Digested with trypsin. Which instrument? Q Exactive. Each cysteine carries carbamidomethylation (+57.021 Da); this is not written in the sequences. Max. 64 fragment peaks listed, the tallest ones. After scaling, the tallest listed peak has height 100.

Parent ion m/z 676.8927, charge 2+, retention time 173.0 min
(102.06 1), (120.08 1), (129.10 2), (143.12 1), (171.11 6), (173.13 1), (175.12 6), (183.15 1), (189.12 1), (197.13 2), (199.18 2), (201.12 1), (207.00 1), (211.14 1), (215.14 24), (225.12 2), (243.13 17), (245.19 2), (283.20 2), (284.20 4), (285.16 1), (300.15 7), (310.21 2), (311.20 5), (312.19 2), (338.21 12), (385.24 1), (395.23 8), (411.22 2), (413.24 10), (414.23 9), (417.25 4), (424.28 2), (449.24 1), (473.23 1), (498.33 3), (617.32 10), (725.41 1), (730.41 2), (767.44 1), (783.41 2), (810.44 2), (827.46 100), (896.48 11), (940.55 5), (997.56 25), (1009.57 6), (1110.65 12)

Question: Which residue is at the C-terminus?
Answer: The residue is arginine (R).

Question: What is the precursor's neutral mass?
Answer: It is 1351.771 Da, since (m/z − 1.00728) × 2 gives that value.

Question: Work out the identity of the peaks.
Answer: 102.06 a1 | 143.12 internal-LG-CO | 171.11 internal-LG | 175.12 y1 | 183.15 internal-LP-CO | 211.14 internal-LP | 215.14 a2 | 225.12 b2-H2O | 243.13 b2 | 284.20 internal-LLG | 338.21 b3-H2O | 385.24 a4 | 395.23 b4-H2O | 411.22 internal-PLAE | 413.24 b4 | 414.23 y7++ | 417.25 y3 | 617.32 y5 | 730.41 y6 | 810.44 y7-NH3 | 827.46 y7 | 940.55 y8 | 997.56 y9 | 1110.65 y10

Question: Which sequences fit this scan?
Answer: ELLGLPLAELER, 99%

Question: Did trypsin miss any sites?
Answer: The peptide contains none.

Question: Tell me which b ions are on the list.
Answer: b2 and b4.